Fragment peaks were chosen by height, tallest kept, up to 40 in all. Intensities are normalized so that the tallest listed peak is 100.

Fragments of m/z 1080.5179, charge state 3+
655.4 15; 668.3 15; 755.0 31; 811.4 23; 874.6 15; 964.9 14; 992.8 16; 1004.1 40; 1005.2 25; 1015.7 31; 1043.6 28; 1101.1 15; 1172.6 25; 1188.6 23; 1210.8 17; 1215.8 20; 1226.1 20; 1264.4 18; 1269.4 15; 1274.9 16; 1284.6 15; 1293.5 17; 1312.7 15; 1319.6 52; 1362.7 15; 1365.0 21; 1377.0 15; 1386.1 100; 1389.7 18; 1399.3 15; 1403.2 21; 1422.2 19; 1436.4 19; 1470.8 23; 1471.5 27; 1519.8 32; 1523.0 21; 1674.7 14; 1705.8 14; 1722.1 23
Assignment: GGTTQAGLDTLSQYDLVSIFEDC(+57.02)LNAAVDR(+10.01), 90%
Elemental formula: C131[13C]6H217N33[15N]4O51S | Precursor mass error: -0.3 ppm | Explained intensity: 46% | Cleavages seen: 11 of 29 | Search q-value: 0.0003 | Protein: Pyrroline-5-carboxylate reductase (proC, Q99TZ0) | Protein's organism: Staphylococcus aureus | Measured neutral mass: 3238.532 Da
Peak labels:
655.4 15 "y6"; 668.3 15 "none"; 755.0 31 "b15++"; 811.4 23 "b16++"; 874.6 15 "a10"; 964.9 14 "none"; 992.8 16 "none"; 1004.1 40 "none"; 1005.2 25 "none"; 1015.7 31 "b11"; 1043.6 28 "y9"; 1101.1 15 "none"; 1172.6 25 "y10"; 1188.6 23 "none"; 1210.8 17 "none"; 1215.8 20 "none"; 1226.1 20 "none"; 1264.4 18 "none"; 1269.4 15 "none"; 1274.9 16 "none"; 1284.6 15 "none"; 1293.5 17 "b24++"; 1312.7 15 "none"; 1319.6 52 "y11"; 1362.7 15 "y24++"; 1365.0 21 "none"; 1377.0 15 "b26-H2O++"; 1386.1 100 "b26++"; 1389.7 18 "none"; 1399.3 15 "none"; 1403.2 21 "none"; 1422.2 19 "none"; 1436.4 19 "none"; 1470.8 23 "b28++"; 1471.5 27 "none"; 1519.8 32 "y13"; 1523.0 21 "none"; 1674.7 14 "none"; 1705.8 14 "none"; 1722.1 23 "none"

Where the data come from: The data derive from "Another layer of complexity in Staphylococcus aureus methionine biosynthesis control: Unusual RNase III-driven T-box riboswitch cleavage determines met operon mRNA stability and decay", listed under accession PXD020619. The sample is from Staphylococcus aureus subsp. aureus str. Newman. Protease used: trypsin. Fragments were measured at unit resolution, so match them within 0.5 m/z.